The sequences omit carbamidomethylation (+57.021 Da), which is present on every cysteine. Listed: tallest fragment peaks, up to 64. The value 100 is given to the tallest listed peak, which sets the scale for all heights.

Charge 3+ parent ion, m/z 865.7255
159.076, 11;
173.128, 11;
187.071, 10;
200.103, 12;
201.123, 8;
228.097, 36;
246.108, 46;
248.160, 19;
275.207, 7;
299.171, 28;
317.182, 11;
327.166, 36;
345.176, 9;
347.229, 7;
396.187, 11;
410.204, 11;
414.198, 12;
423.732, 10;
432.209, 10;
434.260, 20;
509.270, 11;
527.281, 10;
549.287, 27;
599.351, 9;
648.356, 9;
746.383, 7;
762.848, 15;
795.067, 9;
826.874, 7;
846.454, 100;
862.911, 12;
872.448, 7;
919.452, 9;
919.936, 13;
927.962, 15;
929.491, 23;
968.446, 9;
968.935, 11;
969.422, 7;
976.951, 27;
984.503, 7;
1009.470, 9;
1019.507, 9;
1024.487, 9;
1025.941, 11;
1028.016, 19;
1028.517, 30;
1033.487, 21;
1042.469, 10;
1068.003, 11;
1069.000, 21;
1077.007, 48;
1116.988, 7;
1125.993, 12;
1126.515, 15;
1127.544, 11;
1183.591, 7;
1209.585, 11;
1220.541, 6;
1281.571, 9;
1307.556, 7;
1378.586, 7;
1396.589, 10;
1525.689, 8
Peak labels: 248.16 y2 +TK | 347.23 y3 +V | 434.26 y4 +S | 549.29 y5 +D | 648.36 y6 +V | 846.45 y8 +PT | 423.73 y8^2 | 1025.94 y18^2 | 1125.99 y20^2 +SL | 246.11 b3 +SGT | 345.18 b4 +V | 432.21 b5 +S | 929.49 y9-H3PO4 | 1281.57 y12-H3PO4 | 1396.59 y13-H3PO4 | 762.85 y14-H3PO4^2 | 862.91 y16-H3PO4^2 | 919.94 y17-H3PO4^2 | 976.95 y18-H3PO4^2 | 1033.49 y19-H3PO4^2 | 1077.01 y20-H3PO4^2 | 1116.99 y20-H2O^2 | 228.10 b3-H2O | 327.17 b4-H2O | 414.20 b5-H2O | 527.28 b6-H2O | 317.18 a4 | 159.08 int. GT | 173.13 int. TV-CO | 201.12 int. TV
What it could be:
#1 SGTVSLNNTVKDGS(+79.97)QT(+79.97)PTVDSVTK, confident, 98%
Modified residues: phosphorylation on S14 and phosphorylation on T16 | Elemental formula: C100H173N29O47P2

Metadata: Organisms in this study: Saccharomyces cerevisiae and Homo sapiens. MS instrument: Orbitrap Fusion Lumos.